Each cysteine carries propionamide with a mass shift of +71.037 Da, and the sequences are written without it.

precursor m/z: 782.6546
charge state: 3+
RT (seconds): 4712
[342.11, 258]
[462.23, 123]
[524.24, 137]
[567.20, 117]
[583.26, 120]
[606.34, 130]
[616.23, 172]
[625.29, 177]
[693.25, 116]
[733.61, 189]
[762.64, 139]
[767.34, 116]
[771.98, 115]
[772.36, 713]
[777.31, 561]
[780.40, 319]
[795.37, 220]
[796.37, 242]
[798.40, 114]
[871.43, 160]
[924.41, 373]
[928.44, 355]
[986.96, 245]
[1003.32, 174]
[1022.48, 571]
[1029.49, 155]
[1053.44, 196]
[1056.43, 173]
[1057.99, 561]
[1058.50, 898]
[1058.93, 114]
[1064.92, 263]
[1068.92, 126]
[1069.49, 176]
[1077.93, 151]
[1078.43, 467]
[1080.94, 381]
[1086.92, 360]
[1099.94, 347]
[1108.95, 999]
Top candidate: M[+15.9949]YNFENGSCSGDCSNYIQR (0.60)
Fragment assignments:
1099.94  y18++
780.40  y6
1069.49  y8

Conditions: Species: Homo sapiens. Experimental condition: material: cerebral cortex; clinical group: chronic traumatic encephalopathy; extract: sarkosyl-insoluble fraction. Proteolytic enzyme: trypsin. Measured on timsTOF Pro.